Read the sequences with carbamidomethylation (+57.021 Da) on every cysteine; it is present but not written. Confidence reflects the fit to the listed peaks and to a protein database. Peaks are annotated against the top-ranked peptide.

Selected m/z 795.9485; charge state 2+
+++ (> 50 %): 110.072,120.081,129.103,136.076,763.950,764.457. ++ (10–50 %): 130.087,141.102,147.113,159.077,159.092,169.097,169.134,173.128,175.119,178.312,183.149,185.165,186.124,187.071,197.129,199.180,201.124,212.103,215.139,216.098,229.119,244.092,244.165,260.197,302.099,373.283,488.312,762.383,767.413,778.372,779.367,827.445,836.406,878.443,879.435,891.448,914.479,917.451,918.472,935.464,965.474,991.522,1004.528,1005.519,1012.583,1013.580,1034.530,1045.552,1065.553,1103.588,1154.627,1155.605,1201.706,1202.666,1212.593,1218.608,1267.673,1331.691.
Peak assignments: {"y1 +K": 147.11, "y2 +L": 260.20, "y3 +L": 373.28, "y4 +N[+0.9840]": 488.31, "b6": 762.38, "b7 +E": 891.45, "b8 +I": 1004.53, "b9 +V": 1103.59, "b10 +N[+0.9840]": 1218.61, "b11 +L": 1331.69, "y1-H2O": 129.10, "y1-NH3": 130.09, "b7-CH4SO": 827.45, "b10-CH4SO": 1154.63, "p-CH4SO^2": 763.95, "Imm-F": 120.08, "p-CH4SO^2+i": 764.46}
Peptide: M[+15.9949]RPTFLEIVN[+0.9840]LLK
Confidence in the match: 98%
Next best: n/a
Mass error: -1.7 ppm
Share of listed intensity explained: 37%
Protein match: Insulin receptor (INSR, P06213)
Residues: 1279-1291
Observed mass: 1589.882 Da
Order not fixed by the main ion series: M1-L6

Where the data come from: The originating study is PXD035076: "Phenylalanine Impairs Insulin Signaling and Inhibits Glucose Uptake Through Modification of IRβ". Sample origin: Homo sapiens. The protease here was trypsin. How were the spectra acquired? On Orbitrap Fusion Lumos, using HCD.